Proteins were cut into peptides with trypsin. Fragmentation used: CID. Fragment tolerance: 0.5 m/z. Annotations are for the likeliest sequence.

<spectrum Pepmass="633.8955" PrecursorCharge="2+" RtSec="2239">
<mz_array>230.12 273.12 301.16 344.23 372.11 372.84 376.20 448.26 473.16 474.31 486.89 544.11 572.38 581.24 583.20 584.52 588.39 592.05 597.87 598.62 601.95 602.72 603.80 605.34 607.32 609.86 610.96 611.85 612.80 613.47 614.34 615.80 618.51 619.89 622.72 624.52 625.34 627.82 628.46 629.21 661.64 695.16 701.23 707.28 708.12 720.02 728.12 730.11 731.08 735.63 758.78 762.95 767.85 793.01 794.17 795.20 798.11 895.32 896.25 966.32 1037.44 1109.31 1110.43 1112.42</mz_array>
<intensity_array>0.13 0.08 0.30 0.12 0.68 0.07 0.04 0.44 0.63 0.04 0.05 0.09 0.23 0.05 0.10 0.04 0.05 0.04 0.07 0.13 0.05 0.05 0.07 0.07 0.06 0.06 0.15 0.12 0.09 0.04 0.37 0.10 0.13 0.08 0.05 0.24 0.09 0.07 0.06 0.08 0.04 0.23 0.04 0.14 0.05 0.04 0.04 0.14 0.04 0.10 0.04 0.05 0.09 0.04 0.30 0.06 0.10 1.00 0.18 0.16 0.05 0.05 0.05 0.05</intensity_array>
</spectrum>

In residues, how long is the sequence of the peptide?
Its length is 8 residues.

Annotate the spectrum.
376.20: y(1) | 473.16: y(2) | 572.38: y(3) | 701.23: y(4) | 798.11: y(5) | 895.32: y(6) | 448.26: y(6)^2+ | 966.32: y(7) | 301.16: b(1) | 372.11: b(2) | 695.16: b(5) | 794.17: b(6) | 273.12: a(1) | 344.23: a(2) | 624.52: precursor-18^2+ | 474.31: y(2) 13C | 795.20: b(6) 13C | 896.25: y(6) 13C

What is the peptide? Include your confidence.
[+229.1629]-AAPPEVPK[+229.1629]
Est. probability: 99%

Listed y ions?
y1, y2, y3, y4, y5, y6 and y7.

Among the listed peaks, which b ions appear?
b1, b2, b5 and b6.

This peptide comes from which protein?
Solute carrier family 38 member 10 (Slc38a10, Q5I012), residues 858 to 865.